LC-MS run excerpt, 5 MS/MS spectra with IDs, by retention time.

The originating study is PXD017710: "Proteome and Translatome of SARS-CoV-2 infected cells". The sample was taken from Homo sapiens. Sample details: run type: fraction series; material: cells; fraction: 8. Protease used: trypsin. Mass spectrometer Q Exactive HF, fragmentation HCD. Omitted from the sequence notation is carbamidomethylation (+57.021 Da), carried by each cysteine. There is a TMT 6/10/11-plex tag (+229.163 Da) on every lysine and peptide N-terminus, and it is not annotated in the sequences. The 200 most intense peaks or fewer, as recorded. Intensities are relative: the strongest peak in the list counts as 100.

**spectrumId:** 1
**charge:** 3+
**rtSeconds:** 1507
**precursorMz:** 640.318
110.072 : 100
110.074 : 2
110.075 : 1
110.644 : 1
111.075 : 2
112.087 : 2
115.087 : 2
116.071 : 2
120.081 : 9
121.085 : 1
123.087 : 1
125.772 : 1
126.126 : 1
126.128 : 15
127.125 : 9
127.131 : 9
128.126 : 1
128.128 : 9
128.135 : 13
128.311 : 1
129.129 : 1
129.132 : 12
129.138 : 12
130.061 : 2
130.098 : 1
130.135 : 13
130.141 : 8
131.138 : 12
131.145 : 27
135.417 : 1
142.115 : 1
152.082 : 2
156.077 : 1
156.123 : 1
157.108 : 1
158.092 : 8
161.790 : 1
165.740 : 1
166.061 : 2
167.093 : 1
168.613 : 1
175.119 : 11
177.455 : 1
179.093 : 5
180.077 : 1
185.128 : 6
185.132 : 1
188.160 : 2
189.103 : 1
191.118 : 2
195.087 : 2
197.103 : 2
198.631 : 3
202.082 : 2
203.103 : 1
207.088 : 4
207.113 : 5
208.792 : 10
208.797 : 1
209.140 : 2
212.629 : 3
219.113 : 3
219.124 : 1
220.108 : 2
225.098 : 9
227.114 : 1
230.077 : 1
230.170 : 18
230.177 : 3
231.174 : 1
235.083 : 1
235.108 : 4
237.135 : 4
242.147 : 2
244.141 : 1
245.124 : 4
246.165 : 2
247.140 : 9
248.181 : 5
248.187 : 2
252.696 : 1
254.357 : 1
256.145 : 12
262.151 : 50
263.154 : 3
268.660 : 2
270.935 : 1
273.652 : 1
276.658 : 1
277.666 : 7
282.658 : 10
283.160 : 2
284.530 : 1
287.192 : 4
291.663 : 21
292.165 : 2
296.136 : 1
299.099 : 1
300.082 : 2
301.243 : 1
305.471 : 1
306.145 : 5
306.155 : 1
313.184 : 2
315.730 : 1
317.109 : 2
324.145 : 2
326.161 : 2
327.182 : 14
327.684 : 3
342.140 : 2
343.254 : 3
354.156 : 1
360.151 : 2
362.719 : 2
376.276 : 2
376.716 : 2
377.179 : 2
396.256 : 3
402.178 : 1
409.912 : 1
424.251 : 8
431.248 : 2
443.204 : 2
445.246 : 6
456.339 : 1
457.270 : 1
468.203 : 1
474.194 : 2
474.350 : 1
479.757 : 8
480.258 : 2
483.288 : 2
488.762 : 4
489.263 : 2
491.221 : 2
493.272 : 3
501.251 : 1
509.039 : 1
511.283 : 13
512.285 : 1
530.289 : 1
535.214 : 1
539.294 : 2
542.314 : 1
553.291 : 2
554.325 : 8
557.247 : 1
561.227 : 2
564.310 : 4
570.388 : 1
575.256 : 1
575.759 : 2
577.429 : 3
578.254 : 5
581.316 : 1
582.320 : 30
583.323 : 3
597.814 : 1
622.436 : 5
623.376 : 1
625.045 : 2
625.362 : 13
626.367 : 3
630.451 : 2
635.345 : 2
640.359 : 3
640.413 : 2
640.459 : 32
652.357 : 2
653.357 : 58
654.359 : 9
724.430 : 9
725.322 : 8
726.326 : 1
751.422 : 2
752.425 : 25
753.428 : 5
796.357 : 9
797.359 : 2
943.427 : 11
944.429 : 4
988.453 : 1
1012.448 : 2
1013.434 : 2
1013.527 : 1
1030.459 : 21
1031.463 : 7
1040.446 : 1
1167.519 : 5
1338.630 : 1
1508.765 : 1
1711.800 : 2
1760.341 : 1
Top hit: GHSAAVHSFAFSNDSR
ID confidence: confident, 99%
Fragment ions: imm H (110.072); imm R-NH3 (112.087); imm F (120.081); imm F+i (121.085); reporter (126.126); reporter (126.128); reporter (127.125); reporter (127.131); reporter (128.126); reporter (128.128); reporter (128.135); reporter (129.129); reporter (129.132); reporter (129.138); reporter (130.135); reporter (130.141); reporter (131.138); reporter (131.145); y1-H2O (157.108); y1-NH3 (158.092); y1 (175.119); FA-CO internal (191.118); HS-CO internal (197.103); SN internal (202.082); HS-H2O internal (207.088); SF-CO internal (207.113); VH-CO internal (209.140); b2^2 (212.629); FA internal (219.113); HS internal (225.098); ND internal (230.077); tag ion (230.170); tag ion+i (231.174); SF internal (235.108); VH internal (237.135); y2-H2O (244.141); y2-NH3 (245.124); b3-H2O^2 (247.140); b3^2 (256.145); y2 (262.151); y2+i (263.154); b4-H2O^2 (282.658); b4-H2O^2+i (283.160); b1 (287.192); b4^2 (291.663); b4^2+i (292.165); HSA internal (296.136); SND-H2O internal (299.099); SFA internal (306.145); SND internal (317.109); b5^2 (327.182); b5^2+i (327.684); y6-H2O^2 (354.156); y3-NH3 (360.151); b6^2 (376.716); y3 (377.179); a2 (396.256); b2 (424.251); HSFA internal (443.204); b7^2 (445.246); y4-NH3 (474.194); b8-H2O^2 (479.757); b8-H2O^2+i (480.258); a3 (483.288); b8^2 (488.762); b8^2+i (489.263); y4 (491.221); b3-H2O (493.272); b3 (511.283); b3+i (512.285); b9-H2O^2 (553.291); a4 (554.325); y5-NH3 (561.227); b4-H2O (564.310); y10-H2O^2 (575.256); y10-H2O^2+i (575.759); y5 (578.254); b4 (582.320); b4+i (583.323); b10^2 (597.814); a5 (625.362); a5+i (626.367); b5-H2O (635.345); b5 (653.357); b5+i (654.359); a6 (724.430); y6 (725.322); y6+i (726.326); b6 (752.425); b6+i (753.428); y7 (796.357); y7+i (797.359); y8 (943.427); y8+i (944.429); y9-H2O (1012.448); y9-NH3 (1013.434); y9 (1030.459); y9+i (1031.463); y10 (1167.519)

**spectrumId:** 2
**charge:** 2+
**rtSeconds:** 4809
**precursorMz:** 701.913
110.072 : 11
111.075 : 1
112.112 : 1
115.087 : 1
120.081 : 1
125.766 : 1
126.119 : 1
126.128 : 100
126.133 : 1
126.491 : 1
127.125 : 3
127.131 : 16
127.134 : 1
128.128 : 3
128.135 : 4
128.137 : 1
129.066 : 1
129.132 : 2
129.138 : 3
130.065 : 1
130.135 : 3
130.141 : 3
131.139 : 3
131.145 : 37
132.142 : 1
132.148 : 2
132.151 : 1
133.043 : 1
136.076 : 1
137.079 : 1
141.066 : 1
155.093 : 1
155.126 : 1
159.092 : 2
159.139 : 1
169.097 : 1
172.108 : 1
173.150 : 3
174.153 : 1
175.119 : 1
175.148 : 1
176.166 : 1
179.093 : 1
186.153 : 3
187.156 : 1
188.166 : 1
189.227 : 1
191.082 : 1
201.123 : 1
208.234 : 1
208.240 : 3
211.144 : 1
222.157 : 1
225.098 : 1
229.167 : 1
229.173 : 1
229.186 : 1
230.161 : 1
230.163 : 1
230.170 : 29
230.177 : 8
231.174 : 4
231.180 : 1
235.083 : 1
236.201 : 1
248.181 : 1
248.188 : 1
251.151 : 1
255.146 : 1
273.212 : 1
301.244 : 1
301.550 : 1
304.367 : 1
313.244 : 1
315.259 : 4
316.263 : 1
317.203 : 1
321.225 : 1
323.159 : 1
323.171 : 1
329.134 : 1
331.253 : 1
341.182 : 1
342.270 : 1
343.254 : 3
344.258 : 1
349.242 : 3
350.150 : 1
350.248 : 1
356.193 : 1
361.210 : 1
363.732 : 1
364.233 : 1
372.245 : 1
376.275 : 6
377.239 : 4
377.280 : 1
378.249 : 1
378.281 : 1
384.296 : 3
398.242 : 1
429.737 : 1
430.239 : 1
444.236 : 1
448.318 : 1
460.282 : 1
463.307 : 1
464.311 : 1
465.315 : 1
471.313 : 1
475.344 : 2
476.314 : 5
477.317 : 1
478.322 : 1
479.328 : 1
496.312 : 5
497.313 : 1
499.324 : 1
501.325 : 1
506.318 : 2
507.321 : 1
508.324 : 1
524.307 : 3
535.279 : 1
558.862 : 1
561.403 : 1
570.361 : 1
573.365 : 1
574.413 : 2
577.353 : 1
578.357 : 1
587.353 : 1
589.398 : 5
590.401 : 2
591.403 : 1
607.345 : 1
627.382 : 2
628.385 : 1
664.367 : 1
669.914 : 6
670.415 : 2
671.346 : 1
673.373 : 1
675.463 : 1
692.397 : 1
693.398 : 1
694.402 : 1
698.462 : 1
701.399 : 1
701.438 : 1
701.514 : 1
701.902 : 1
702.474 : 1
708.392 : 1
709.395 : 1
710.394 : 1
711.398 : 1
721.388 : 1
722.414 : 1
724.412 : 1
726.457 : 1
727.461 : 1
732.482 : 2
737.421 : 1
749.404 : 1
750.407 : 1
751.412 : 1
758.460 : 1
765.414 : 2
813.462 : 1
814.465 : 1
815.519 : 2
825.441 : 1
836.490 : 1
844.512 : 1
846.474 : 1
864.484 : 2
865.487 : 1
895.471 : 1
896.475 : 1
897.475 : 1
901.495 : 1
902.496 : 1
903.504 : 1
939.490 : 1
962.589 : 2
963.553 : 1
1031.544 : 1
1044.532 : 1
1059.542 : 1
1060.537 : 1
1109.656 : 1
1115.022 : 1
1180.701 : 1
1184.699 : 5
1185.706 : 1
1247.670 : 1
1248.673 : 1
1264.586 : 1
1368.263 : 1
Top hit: FFM[Oxidation]GTVVK
ID confidence: confident, 99%
Fragment ions: imm F (120.081); reporter (126.119); reporter (126.128); reporter (126.133); reporter (127.125); reporter (127.131); reporter (127.134); reporter (128.128); reporter (128.135); reporter (128.137); reporter (129.132); reporter (129.138); reporter (130.135); reporter (130.141); reporter (131.139); reporter (131.145); reporter+i (132.142); reporter+i (132.148); tag ion (230.170); tag ion+i (231.174); a1 (349.242); a1+i (350.248); y1 (376.275); b1 (377.239); y1+i (377.280); y1+2i (378.281); y2 (475.344); a2 (496.312); a2+i (497.313); b2 (524.307); y3 (574.413); b3-CH4SO (607.345); b4-CH4SO (664.367); precursor-CH4SO^2 (669.914); precursor-CH4SO^2+i (670.415); b3 (671.346); y4 (675.463); precursor-NH3^2 (693.398); y5 (732.482); b5-CH4SO (765.414); y6-CH4SO (815.519); b6-CH4SO (864.484); b6-CH4SO+i (865.487); y7-CH4SO (962.589); b7-CH4SO (963.553)

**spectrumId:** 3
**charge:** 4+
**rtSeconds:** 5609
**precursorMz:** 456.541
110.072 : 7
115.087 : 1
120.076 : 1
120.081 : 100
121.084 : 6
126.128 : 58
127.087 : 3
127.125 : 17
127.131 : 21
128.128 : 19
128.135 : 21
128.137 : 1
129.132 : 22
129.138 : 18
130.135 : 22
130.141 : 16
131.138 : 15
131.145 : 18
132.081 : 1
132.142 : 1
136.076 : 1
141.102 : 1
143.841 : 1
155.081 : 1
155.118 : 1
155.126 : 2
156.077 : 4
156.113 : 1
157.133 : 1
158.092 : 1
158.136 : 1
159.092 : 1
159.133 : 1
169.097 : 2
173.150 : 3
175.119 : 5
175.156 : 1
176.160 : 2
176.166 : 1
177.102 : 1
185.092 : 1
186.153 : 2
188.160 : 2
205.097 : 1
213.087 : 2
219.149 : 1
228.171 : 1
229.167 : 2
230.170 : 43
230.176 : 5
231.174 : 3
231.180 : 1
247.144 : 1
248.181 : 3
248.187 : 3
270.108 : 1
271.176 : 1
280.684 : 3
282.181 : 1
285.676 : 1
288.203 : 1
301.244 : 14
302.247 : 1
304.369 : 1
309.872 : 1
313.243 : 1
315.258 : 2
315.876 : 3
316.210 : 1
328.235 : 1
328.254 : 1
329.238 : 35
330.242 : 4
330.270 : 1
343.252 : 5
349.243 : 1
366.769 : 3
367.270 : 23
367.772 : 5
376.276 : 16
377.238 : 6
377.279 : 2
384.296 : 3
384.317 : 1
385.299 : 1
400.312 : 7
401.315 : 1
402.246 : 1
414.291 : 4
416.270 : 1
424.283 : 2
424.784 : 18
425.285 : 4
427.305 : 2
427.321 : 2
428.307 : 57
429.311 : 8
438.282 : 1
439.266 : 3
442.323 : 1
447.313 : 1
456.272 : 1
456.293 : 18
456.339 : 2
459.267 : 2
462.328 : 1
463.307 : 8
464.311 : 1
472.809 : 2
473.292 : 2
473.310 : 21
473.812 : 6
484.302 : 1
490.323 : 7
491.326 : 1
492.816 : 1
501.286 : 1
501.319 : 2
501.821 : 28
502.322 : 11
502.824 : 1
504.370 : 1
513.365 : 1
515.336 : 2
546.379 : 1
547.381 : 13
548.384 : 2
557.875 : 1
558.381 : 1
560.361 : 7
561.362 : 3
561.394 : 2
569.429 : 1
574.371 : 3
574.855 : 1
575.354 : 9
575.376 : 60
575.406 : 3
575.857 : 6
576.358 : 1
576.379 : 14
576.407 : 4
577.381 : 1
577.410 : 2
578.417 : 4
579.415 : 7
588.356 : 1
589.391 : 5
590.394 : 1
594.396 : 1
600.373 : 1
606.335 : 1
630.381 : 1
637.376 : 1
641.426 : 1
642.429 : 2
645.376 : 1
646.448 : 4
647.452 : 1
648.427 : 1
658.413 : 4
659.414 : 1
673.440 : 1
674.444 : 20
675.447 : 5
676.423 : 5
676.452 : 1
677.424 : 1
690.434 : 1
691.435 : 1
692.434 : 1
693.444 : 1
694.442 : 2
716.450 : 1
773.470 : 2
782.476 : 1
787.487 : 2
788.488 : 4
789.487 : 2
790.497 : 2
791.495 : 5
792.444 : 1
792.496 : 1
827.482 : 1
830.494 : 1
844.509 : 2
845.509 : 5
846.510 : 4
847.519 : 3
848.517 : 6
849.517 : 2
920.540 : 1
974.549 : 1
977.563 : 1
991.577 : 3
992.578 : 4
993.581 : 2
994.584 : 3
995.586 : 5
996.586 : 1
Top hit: VVFVFGPDKK
ID confidence: confident, 99%
Fragment ions: imm F (120.081); imm F+i (121.084); reporter (126.128); GP-CO internal (127.087); reporter (127.125); reporter (127.131); reporter (128.128); reporter (128.135); reporter (128.137); reporter (129.132); reporter (129.138); reporter (130.135); reporter (130.141); reporter (131.138); reporter (131.145); reporter+i (132.142); GP internal (155.081); FG-CO internal (177.102); PD-CO internal (185.092); FG internal (205.097); PD internal (213.087); VF-CO internal (219.149); tag ion (230.170); tag ion+i (231.174); VF internal (247.144); GPD internal (270.108); a1 (301.244); a1+i (302.247); y4^3 (315.876); y4^3+i (316.210); b1 (329.238); b1+i (330.242); y2^2 (367.270); y2^2+i (367.772); y1 (376.276); y1+i (377.279); a2 (400.312); a2+i (401.315); y3-NH3^2 (416.270); y3^2 (424.784); y3^2+i (425.285); b2 (428.307); b2+i (429.311); DK internal (473.292); y4^2 (473.310); y4^2+i (473.812); y5-H2O^2 (492.816); y5^2 (501.821); y5^2+i (502.322); y5^2+2i (502.824); a3 (547.381); a3+i (548.384); y6^2 (575.354); b3 (575.376); y6^2+i (575.857); y6^2+2i (576.358); a4 (646.448); a4+i (647.452); b4 (674.444); b4+i (675.447); b4+2i (676.452)

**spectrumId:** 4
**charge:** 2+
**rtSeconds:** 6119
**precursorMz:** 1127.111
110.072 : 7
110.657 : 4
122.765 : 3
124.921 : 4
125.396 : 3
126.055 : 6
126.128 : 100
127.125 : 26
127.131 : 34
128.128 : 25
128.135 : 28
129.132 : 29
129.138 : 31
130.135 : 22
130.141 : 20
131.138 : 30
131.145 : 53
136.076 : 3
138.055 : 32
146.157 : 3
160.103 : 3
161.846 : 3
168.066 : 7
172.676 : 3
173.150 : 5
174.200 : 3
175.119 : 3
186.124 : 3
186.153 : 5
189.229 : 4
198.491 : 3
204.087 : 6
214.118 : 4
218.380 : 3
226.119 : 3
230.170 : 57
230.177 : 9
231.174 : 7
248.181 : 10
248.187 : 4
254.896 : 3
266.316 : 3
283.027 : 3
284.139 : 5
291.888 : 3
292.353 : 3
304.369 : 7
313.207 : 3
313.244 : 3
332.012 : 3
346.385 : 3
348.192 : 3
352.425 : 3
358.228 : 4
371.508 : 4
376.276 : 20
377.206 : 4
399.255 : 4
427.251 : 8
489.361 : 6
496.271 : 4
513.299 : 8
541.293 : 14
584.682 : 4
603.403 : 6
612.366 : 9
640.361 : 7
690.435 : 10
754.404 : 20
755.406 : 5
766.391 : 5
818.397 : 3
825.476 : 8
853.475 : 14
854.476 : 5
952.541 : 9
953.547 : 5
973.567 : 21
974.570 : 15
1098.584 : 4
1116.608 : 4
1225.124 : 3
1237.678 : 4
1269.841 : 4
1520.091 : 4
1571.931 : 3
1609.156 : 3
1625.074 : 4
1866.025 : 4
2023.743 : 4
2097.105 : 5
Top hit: M[Oxidation]NNVNVVYTPWSNLK
ID confidence: confident, 99%
Fragment ions: reporter (126.128); reporter (127.125); reporter (127.131); reporter (128.128); reporter (128.135); reporter (129.132); reporter (129.138); reporter (130.135); reporter (130.141); reporter (131.138); reporter (131.145); imm Y (136.076); tag ion (230.170); tag ion+i (231.174); y1 (376.276); b1 (377.206); b2-CH4SO (427.251); y2 (489.361); b3-CH4SO (541.293); y3 (603.403); b4-CH4SO (640.361); y4 (690.435); b5-CH4SO (754.404); b5-CH4SO+i (755.406); b5 (818.397); b6-CH4SO (853.475); b6-CH4SO+i (854.476); b7-CH4SO (952.541); b7-CH4SO+i (953.547); y6 (973.567); y6+i (974.570); y8 (1237.678)

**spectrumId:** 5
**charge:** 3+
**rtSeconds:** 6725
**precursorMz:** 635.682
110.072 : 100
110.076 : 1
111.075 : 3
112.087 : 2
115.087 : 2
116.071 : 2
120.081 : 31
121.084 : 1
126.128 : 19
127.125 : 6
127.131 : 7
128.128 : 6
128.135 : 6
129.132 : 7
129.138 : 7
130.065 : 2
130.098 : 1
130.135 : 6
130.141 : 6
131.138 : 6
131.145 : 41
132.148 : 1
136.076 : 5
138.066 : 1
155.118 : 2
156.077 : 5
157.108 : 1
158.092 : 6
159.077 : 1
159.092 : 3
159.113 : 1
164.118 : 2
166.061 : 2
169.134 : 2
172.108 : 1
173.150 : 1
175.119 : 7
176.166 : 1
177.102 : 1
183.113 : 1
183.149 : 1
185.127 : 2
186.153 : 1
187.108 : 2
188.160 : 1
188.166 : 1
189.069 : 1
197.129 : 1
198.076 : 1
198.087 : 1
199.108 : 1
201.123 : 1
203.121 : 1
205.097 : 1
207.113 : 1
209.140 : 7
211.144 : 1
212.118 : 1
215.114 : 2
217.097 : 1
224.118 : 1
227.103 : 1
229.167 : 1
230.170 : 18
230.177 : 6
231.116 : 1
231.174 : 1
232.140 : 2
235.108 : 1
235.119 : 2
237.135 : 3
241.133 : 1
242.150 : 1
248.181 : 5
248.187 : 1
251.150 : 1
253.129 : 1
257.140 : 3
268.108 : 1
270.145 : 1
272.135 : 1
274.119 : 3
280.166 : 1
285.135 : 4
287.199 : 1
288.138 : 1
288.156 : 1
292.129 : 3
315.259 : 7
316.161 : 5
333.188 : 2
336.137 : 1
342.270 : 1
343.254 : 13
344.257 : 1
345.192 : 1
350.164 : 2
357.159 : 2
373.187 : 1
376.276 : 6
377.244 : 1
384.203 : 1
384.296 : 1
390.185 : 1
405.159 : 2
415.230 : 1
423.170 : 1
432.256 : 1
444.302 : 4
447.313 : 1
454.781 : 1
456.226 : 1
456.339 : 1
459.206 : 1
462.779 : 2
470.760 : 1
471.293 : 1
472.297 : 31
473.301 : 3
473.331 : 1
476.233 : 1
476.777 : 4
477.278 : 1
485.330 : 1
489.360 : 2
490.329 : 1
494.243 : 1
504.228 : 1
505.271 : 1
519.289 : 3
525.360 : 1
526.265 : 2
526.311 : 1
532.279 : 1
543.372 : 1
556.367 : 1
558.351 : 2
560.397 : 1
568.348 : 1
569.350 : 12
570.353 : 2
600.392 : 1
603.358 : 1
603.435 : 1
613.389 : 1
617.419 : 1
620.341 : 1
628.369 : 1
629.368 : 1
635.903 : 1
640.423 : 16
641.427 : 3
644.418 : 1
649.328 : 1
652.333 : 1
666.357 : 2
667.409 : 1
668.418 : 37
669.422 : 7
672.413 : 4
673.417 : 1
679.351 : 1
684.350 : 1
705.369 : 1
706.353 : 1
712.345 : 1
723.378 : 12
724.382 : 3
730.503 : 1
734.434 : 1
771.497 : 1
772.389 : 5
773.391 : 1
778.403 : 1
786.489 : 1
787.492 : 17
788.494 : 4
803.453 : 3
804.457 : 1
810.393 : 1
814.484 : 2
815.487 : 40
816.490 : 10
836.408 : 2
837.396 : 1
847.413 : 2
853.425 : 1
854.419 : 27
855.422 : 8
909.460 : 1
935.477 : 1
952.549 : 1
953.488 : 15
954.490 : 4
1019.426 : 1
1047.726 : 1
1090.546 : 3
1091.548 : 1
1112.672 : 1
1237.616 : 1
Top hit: IEPVFHVMGFSVTGR
ID confidence: confident, 99%
Fragment ions: imm H (110.072); imm H+i (111.075); imm R-NH3 (112.087); imm F (120.081); imm F+i (121.084); reporter (126.128); reporter (127.125); reporter (127.131); reporter (128.128); reporter (128.135); reporter (129.132); reporter (129.138); reporter (130.135); reporter (130.141); reporter (131.138); reporter (131.145); reporter+i (132.148); y1-H2O (157.108); y1-NH3 (158.092); TG internal (159.077); SV-CO internal (159.113); PV-CO internal (169.134); y1 (175.119); GF-CO internal (177.102); VT-H2O internal (183.113); SV internal (187.108); MG internal (189.069); PV internal (197.129); EP-CO internal (199.108); VT internal (201.123); VM-CO internal (203.121); GF internal (205.097); FS-CO internal (207.113); HV-CO internal (209.140); y2-NH3 (215.114); FS-H2O internal (217.097); EP internal (227.103); tag ion (230.170); VM internal (231.116); tag ion+i (231.174); y2 (232.140); FS internal (235.108); HV internal (237.135); FH-CO internal (257.140); SVT-H2O internal (270.145); GFS-H2O internal (274.119); FH internal (285.135); VMG internal (288.138); SVT internal (288.156); GFS internal (292.129); a1 (315.259); y3-NH3 (316.161); y3 (333.188); MGF internal (336.137); b1 (343.254); b1+i (344.257); VFH internal (384.203); y4-NH3 (415.230); MGFS internal (423.170); y4 (432.256); a2 (444.302); b2 (472.297); b2+i (473.301); b6^2 (476.777); b6^2+i (477.278); y5 (519.289); b7^2 (526.311); b3 (569.350); b3+i (570.353); b9^2 (620.341); a4 (640.423); a4+i (641.427); y6-NH3 (649.328); y6 (666.357); b4 (668.418); b4+i (669.422); y7-H2O (705.369); y7-NH3 (706.353); y7 (723.378); y7+i (724.382); a5 (787.492); a5+i (788.494); b5 (815.487); b5+i (816.490); y8-H2O (836.408); y8-NH3 (837.396); y8 (854.419); y8+i (855.422); y9-H2O (935.477); b6 (952.549); y9 (953.488); y9+i (954.490); y10 (1090.546); y10+i (1091.548); y11 (1237.616)